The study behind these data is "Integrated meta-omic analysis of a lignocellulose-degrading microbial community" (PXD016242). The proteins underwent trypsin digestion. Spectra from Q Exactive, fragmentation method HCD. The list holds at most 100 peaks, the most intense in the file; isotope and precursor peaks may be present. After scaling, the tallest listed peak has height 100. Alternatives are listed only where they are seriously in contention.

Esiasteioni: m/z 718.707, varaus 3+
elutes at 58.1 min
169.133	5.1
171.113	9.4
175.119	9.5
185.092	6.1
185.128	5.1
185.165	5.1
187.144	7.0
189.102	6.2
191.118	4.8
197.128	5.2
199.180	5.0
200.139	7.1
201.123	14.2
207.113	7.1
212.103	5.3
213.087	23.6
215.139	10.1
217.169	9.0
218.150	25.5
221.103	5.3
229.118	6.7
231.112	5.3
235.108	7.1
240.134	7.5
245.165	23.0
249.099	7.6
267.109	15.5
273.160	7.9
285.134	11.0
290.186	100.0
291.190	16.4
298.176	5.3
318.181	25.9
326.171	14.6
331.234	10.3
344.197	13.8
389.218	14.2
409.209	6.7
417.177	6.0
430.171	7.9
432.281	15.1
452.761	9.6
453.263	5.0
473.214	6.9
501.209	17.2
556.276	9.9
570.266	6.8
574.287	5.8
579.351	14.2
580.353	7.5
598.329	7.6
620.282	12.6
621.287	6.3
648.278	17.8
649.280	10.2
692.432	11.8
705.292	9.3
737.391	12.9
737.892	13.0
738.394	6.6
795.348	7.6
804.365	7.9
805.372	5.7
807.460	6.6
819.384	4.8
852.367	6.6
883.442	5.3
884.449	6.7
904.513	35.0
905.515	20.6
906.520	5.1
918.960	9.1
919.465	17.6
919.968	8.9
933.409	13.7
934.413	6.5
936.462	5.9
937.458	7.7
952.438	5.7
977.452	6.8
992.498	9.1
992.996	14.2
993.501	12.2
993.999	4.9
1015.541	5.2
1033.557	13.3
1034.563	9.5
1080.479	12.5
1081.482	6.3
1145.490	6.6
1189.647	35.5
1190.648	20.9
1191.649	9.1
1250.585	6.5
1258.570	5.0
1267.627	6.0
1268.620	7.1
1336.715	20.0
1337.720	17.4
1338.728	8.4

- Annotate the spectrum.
  y2 +AK at 218.150 | y3 +L at 331.234 | y4 +T at 432.281 | y5 +F at 579.351 | y6 +I at 692.432 | y7 +D at 807.460 | y8 +P at 904.513 | y8 2+ at 452.761 | y9 +E at 1033.557 | y11 +GV at 1189.647 | y12 +F at 1336.715 | y13 2+ +H at 737.391 | y15 2+ +YE at 883.442 | y16 2+ +A at 918.960 | y17 2+ +F at 992.498 | b1 +(cam)-L at 171.113 | b2 +F at 318.181 | b3 +A at 389.218 | b10 at 1250.585 | y2-H2O at 200.139 | y2-NH3 at 201.123 | y9-H2O at 1015.541 | a2 at 290.186 | PD-CO internal at 185.092 | LA internal at 185.128 | TL-CO internal at 187.144 | TL-H2O internal at 197.128 | AY-CO internal at 207.113 | PD internal at 213.087 | TL internal at 215.139 | VE internal at 229.118 | AY internal at 235.108 | EH-H2O internal at 249.099 | EH internal at 267.109 | HF internal at 285.134 | VEP internal at 326.171 | YEH internal at 430.171 | AYEH internal at 501.209 | PDIFT internal at 574.287 | a2 M+1 at 291.190 | y8 2+ M+1 at 453.263 | y5 M+1 at 580.353 | y13 2+ M+1 at 737.892 | y13 2+ M+2 at 738.394 | y8 M+1 at 905.515 | y8 M+2 at 906.520 | y16 2+ M+1 at 919.465 | y16 2+ M+2 at 919.968 | y17 2+ M+1 at 992.996 | y17 2+ M+2 at 993.501 | y17 2+ M+3 at 993.999 | y9 M+1 at 1034.563 | y11 M+1 at 1190.648 | y11 M+2 at 1191.649 | y12 M+1 at 1337.720 | y12 M+2 at 1338.728

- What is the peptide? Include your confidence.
  (cam)-LFAYEHFGVEPDIFTLAK (confidence 85%); else anything else (confidence 15%)

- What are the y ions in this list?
  y2, y3, y4, y5, y6, y7, y8, y9, y11, y12, y13, y15, y16 and y17.

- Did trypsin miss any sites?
  No missed sites.

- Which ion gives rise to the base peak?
  The m/z 290.186 peak is a2, meaning the first 2 residues (LF), charge 1+, minus CO.